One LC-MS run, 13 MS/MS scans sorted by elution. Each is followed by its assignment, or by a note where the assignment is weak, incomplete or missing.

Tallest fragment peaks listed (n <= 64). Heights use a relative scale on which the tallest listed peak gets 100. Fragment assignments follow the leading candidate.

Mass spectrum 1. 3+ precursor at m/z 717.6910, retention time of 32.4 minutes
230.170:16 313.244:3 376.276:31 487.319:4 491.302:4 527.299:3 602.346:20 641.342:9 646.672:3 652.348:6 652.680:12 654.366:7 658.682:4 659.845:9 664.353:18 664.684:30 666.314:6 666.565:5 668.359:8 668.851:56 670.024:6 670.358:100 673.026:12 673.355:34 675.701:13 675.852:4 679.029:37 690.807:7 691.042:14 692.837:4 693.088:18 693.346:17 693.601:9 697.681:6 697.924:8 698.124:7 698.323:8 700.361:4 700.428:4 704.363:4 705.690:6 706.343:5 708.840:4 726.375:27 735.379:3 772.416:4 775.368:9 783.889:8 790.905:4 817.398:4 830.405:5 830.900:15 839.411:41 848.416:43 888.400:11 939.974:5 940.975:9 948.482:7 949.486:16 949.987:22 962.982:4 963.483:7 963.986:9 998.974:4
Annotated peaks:
  230.17 tag ion
  376.28 y1
  487.32 b2
  491.30 y2
  527.30 y7^2
  602.35 b3
  641.34 y9^2
  654.37 y3
  675.85 y10-98^2
  700.36 b11-98^2
  726.38 y11-98^2
  772.42 b5-98
  775.37 y11^2
  783.89 y12-98^2
  839.41 b13-98^2
  888.40 b13^2
Ranking:
1) (+229.16)-TRDTS(+79.97)NNGVSRYDK(+229.16) (confidence 90%)

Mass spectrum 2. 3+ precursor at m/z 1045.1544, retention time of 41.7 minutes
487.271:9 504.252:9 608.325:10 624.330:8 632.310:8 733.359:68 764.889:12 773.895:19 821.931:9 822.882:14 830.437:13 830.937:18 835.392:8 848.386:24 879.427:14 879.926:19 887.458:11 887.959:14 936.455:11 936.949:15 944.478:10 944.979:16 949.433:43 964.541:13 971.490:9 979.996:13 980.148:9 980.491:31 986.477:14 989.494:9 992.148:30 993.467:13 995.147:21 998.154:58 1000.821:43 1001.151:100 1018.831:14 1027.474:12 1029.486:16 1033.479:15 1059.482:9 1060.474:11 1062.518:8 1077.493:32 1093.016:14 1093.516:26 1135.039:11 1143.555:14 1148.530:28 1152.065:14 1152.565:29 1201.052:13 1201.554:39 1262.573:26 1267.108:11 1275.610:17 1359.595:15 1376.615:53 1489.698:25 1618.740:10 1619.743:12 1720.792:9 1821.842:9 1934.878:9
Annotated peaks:
  487.27 b3-98
  504.25 y4
  608.33 b9-98^2
  624.33 b4-98
  632.31 y5
  733.36 y6
  773.90 b12-98^2
  822.88 b12^2
  830.44 b13-98^2
  830.94 b13-98^2 isotope
  835.39 b5
  848.39 y7
  879.43 b13^2
  879.93 b13^2 isotope
  887.46 b14-98^2
  887.96 b14-98^2 isotope
  944.48 b15-98^2
  944.98 b15-98^2 isotope
  949.43 b6
  964.54 b7-98
  980.00 b16-98^2
  993.47 b15^2
  1027.47 y18-18^2
  1059.48 y9-18
  1060.47 y9-17
  1062.52 b7
  1077.49 y9
  1093.02 b17^2
  1093.52 b17^2 isotope
  1148.53 y10
  1152.07 b19-98^2
  1152.57 b19-98^2 isotope
  1201.05 b19^2
  1262.57 y11
  1359.60 y12-17
  1376.62 y12
  1489.70 y13
  1618.74 y14
  1619.74 y14 isotope
  1934.88 y17
Ranking:
1) (+229.16)-STS(+79.97)HINLHNTTEINNAQTDTQNNTR (confidence 50%)
2) (+229.16)-S(+79.97)TSHINLHNTTEINNAQTDTQNNTR (confidence 40%)
3) (+229.16)-ST(+79.97)SHINLHNTTEINNAQTDTQNNTR (confidence 5%)
Too few site-determining ions to place the modification firmly.

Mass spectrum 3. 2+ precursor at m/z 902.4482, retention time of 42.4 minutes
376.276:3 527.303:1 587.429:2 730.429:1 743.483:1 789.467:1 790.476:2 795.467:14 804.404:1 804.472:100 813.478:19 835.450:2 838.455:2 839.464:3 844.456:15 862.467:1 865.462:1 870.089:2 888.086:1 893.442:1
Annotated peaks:
  376.28 y1
  587.43 b1
  743.48 b3-98
  813.48 a3
  865.46 y5-98
  893.44 prec-18^2
Ranking:
1) (+229.16)-K(+229.16)SS(+79.97)YS(+79.97)QEK(+229.16) (confidence 50%)
2) (+229.16)-K(+229.16)S(+79.97)SYS(+79.97)QEK(+229.16) (confidence 40%)
Too few site-determining ions to place the modification firmly.

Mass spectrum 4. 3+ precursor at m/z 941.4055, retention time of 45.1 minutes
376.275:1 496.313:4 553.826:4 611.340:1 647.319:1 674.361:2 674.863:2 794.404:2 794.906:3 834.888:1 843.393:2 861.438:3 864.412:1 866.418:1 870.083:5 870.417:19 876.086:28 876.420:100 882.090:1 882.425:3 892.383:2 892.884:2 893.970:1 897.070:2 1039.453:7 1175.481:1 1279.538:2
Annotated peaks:
  376.28 y1
  496.31 y4^2
  553.83 y5^2
  611.34 y6^2
  647.32 b4
  674.36 y8-98^2
  674.86 y8-98^2 isotope
  843.39 y11-98^2
  892.38 y11^2
  892.88 y11^2 isotope
  1039.45 b7
  1279.54 b10-98
Ranking:
1) (+229.16)-NSSENYDNGS(+79.97)GS(+79.97)DDEEK(+229.16)K(+229.16) (confidence 90%)

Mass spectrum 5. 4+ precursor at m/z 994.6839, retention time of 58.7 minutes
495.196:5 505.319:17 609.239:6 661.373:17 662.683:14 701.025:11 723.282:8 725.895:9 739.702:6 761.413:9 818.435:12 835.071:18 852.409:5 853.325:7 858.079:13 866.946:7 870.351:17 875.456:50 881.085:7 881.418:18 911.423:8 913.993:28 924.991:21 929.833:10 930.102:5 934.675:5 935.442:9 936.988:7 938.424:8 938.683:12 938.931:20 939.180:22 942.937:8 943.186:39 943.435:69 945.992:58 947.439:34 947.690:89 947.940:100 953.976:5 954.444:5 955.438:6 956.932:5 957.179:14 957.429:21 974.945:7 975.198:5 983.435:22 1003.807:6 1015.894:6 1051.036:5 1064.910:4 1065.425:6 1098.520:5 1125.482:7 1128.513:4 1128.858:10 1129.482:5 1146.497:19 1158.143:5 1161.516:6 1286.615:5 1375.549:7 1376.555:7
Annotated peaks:
  495.20 b4
  505.32 y2
  609.24 b5
  661.37 y8^2
  662.68 y14^3
  701.03 y15^3
  723.28 b6
  725.90 y9^2
  761.41 y10^2
  818.44 y11^2
  835.07 y19^3
  853.33 b7-17
  866.95 y12-17^2
  870.35 b7
  875.46 y12^2
  924.99 y13^2
  929.83 b15-17^2
  955.44 a8
  983.44 b8
  1051.04 y15^2
  1129.48 b9-17
  1146.50 b9
  1286.62 y20-98^2
  1375.55 b11-98
  1376.56 b11-98 isotope
Ranking:
1) (+42.01)-SNNHNNFIYC(+57.02)S(+79.97)GTEDDHVNNAETGGK(+229.16)EDEK(+229.16) (confidence 75%)
2) (+42.01)-SNNHNNFIYC(+57.02)SGT(+79.97)EDDHVNNAETGGK(+229.16)EDEK(+229.16) (confidence 25%)
Too few site-determining ions to place the modification firmly.

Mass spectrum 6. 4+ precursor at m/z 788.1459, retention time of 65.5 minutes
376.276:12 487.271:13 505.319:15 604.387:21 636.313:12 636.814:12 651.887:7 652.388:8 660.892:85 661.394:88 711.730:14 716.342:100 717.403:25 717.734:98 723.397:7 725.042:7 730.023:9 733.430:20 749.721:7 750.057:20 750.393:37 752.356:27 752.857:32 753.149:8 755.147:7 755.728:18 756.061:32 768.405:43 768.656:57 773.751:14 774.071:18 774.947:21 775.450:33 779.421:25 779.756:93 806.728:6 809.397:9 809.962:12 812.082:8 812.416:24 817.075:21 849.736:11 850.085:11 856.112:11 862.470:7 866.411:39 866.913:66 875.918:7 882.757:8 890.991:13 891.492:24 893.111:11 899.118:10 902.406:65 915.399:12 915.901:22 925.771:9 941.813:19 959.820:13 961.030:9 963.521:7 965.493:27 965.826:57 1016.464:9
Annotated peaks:
  376.28 y1
  487.27 b3
  505.32 y2
  604.39 y3
  636.31 b11^2
  636.81 b11^2 isotope
  651.89 y7-18^2
  652.39 y7-18^2 isotope
  660.89 y7^2
  661.39 y7^2 isotope
  716.34 b6
  717.40 internal K(+229.16)TEE
  733.43 y4
  750.06 y14^3
  750.39 y14^3 isotope
  752.36 b13-98^2
  752.86 b13-98^2 isotope
  774.95 y9^2
  775.45 y9^2 isotope
  812.08 y16^3
  862.47 y5
  866.41 b15-98^2
  866.91 b15-98^2 isotope
  890.99 y11-98^2
  891.49 y11-98^2 isotope
  902.41 b8
  915.40 b15^2
  915.90 b15^2 isotope
  963.52 y6
Ranking:
1) (+229.16)-GAEGGDADNVRYS(+79.97)IDK(+229.16)TEEVEK(+229.16) (confidence 99%)

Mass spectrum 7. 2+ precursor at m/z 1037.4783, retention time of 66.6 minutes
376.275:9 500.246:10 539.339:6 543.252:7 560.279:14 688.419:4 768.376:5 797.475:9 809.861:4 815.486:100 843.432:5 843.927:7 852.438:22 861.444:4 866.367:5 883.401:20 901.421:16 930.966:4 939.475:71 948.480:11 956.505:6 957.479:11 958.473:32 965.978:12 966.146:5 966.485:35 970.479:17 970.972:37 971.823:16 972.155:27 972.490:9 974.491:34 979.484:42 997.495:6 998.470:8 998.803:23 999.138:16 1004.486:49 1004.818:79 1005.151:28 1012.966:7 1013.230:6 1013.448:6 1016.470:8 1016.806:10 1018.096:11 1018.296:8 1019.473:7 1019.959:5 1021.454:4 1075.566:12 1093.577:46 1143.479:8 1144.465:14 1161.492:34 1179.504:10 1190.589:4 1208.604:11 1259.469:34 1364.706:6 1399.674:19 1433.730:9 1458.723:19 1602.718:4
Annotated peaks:
  376.28 y1
  539.34 y2
  543.25 b4
  768.38 b6-98
  797.48 y4-18
  815.49 y4
  852.44 y11-98^2
  883.40 b7-98
  901.42 y11^2
  1075.57 y6-18
  1093.58 y6
  1161.49 b9-98
  1190.59 y7-18
  1208.60 y7
  1259.47 b9
  1364.71 y8
  1433.73 y9-98
Ranking:
1) (+42.01)-TENRS(+79.97)RDYDYLYK(+229.16) (confidence 99%)

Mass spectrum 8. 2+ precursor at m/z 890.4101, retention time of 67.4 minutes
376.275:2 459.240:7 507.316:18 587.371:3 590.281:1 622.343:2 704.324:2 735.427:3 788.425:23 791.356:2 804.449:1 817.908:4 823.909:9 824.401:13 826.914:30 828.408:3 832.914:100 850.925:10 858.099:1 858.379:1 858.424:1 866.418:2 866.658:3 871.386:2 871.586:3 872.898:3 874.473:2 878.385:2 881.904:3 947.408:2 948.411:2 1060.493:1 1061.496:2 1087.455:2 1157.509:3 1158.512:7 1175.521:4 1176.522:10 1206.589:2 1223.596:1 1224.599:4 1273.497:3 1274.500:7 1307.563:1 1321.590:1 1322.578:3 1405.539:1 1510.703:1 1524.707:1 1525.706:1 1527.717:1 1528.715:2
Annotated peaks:
  376.28 y1
  459.24 b2
  507.32 y2
  590.28 b3
  622.34 y3
  704.32 b4
  735.43 y4
  791.36 b5
  804.45 y5-98
  878.39 b6
  947.41 b7-98
  948.41 b7-98 isotope
  1060.49 b8-98
  1175.52 b9-98
  1223.60 y9-98
  1273.50 b9
Ranking:
1) (+229.16)-NDMNSSS(+79.97)LDMK(+229.16) (confidence 95%)

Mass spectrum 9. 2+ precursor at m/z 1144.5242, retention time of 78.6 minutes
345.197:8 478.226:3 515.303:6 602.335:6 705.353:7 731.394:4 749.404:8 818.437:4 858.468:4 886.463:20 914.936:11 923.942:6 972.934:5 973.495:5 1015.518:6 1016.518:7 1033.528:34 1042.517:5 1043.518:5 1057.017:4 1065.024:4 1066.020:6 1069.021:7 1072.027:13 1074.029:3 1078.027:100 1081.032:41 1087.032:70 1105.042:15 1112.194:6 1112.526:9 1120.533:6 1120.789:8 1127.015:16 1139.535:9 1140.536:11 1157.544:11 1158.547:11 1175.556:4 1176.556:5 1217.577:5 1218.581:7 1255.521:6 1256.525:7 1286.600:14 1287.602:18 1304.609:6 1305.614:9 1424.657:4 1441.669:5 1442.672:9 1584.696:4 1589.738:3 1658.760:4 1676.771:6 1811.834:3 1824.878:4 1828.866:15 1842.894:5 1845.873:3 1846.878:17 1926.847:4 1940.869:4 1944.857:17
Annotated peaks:
  345.20 b1
  478.23 y4
  515.30 b3
  602.34 b4
  705.35 y6
  731.39 b5-18
  749.40 b5
  818.44 y7
  858.47 a6
  886.46 b6
  973.50 b7
  1015.52 y9-18
  1016.52 y9-18 isotope
  1033.53 y9
  1042.52 b8-98
  1043.52 b8-98 isotope
  1157.54 b9-98
  1158.55 b9-98 isotope
  1217.58 y11-98
  1218.58 y11-98 isotope
  1255.52 b9
  1256.53 b9 isotope
  1304.61 y12-98
  1305.61 y12-98 isotope
  1441.67 y13-98
  1845.87 y17-98
Ranking:
1) (+229.16)-DGLSFHSS(+79.97)DTNINIESSR (confidence 95%)

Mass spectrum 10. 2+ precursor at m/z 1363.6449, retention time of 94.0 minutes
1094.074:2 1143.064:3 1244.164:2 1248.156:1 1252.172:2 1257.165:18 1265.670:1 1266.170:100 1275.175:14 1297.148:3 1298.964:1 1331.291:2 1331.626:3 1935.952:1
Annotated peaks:
  1935.95 b12-98
Ranking:
1) (+229.16)-DVS(+79.97)YSINS(+79.97)YK(+229.16)EETTDK(+229.16) (confidence 10%)
2) (+229.16)-DVS(+79.97)YSINSYK(+229.16)EETT(+79.97)DK(+229.16) (confidence 5%)
3) (+229.16)-DVS(+79.97)YS(+79.97)INSYK(+229.16)EETTDK(+229.16) (confidence 5%)
4) (+229.16)-DVSYS(+79.97)INS(+79.97)YK(+229.16)EETTDK(+229.16) (confidence 5%)
Too few site-determining ions to place the modification firmly.

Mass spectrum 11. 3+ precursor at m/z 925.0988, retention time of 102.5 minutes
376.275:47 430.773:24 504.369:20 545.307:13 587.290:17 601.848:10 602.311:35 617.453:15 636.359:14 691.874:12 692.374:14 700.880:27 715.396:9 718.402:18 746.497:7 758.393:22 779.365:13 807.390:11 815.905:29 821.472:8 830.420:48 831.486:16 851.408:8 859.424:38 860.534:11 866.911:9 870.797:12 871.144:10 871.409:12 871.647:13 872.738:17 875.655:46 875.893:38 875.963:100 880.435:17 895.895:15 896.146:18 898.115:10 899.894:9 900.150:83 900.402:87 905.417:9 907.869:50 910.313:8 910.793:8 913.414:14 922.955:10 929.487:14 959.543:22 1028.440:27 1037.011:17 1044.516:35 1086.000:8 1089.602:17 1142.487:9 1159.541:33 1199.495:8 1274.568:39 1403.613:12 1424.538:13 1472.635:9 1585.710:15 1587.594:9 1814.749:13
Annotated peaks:
  376.28 y1
  545.31 a3
  718.40 y4
  831.49 y5
  959.54 y6
  1424.54 b9
  1587.59 b10
Ranking:
1) (+229.16)-EDVDY(+79.97)TNDYYNIQLNNNK(+229.16) (confidence 60%)
2) (+229.16)-EDVDYTNDY(+79.97)YNIQLNNNK(+229.16) (confidence 25%)
3) (+229.16)-EDVDYT(+79.97)NDYYNIQLNNNK(+229.16) (confidence 5%)
Too few site-determining ions to place the modification firmly.

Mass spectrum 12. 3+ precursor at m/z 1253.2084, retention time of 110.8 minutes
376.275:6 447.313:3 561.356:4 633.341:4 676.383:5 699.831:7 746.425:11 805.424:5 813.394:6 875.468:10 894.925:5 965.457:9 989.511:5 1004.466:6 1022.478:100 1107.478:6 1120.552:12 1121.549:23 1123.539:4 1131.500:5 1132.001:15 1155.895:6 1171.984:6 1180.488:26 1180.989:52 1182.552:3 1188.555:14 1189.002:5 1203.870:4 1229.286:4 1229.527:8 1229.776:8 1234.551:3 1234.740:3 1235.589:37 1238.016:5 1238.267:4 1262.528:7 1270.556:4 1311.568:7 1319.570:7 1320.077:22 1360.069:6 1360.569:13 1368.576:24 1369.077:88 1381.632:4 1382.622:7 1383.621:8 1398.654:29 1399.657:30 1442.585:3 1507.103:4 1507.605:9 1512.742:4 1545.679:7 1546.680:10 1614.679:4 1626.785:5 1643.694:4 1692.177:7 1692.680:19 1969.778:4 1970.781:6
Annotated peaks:
  376.28 y1
  447.31 y2
  561.36 y3
  633.34 b4
  676.38 y4
  699.83 y10^2
  746.43 b5
  805.42 y5
  813.39 y12^2
  875.47 b6
  894.93 y13^2
  965.46 y6
  989.51 b7
  1004.47 y7-18
  1022.48 y7
  1120.55 b8
  1121.55 y8
  1235.59 b9
  1270.56 y19-98^2
  1381.63 y10-17
  1382.62 b10
  1383.62 b10 isotope
  1398.65 y10
  1399.66 y10 isotope
  1545.68 b11
  1546.68 b11 isotope
  1969.78 b14
  1970.78 b14 isotope
Ranking:
1) (+229.16)-NSTTIENMDM(+15.99)YS(+79.97)QEYNIYNVGC(+57.02)EDNAK(+229.16) (confidence 85%)
2) (+229.16)-NSTTIENM(+15.99)DMYS(+79.97)QEYNIYNVGC(+57.02)EDNAK(+229.16) (confidence 10%)
Too few site-determining ions to place the modification firmly.

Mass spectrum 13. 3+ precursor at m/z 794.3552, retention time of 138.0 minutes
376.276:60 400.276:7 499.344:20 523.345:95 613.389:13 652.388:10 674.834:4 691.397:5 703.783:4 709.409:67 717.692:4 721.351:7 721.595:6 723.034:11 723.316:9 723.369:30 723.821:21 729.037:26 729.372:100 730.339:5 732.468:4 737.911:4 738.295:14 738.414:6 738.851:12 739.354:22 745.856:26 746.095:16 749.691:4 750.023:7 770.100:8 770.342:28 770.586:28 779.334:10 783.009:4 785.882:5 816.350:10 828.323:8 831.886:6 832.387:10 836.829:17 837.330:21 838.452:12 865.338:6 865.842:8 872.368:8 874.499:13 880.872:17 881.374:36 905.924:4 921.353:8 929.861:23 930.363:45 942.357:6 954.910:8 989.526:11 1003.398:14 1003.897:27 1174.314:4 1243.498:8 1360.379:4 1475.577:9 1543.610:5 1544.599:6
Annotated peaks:
  376.28 y1
  400.28 b2
  499.34 b3
  523.35 y2
  613.39 b4
  652.39 y3
  691.40 y4-18
  709.41 y4
  838.45 y5
  874.50 b6
  989.53 b7
  1543.61 b11
Ranking:
1) (+229.16)-GIVNFNDGS(+79.97)S(+79.97)YEGEFK(+229.16) (confidence 80%)
2) (+229.16)-GIVNFNDGS(+79.97)SY(+79.97)EGEFK(+229.16) (confidence 10%)
3) (+229.16)-GIVNFNDGSS(+79.97)Y(+79.97)EGEFK(+229.16) (confidence 10%)
Too few site-determining ions to place the modification firmly.

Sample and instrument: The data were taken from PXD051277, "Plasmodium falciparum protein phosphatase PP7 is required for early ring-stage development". Material from Plasmodium falciparum 3D7 was analysed. Conditions of this sample: strain: 3D7 DiCre PP7-HA:loxP; material: schizonts (saponin-lysed parasite pellet); medium: RPMI 1640 with Albumax II in human erythrocytes; extract: SMOAC phosphopeptide enrichment, basic reversed-phase fractionation; tmt channels: vehicle (DMSO) vs rapamycin-induced PP7 disruption, 5 each; fraction: fraction 4. The proteins had been digested by trypsin. Data were collected with CID fragmentation on Orbitrap Eclipse.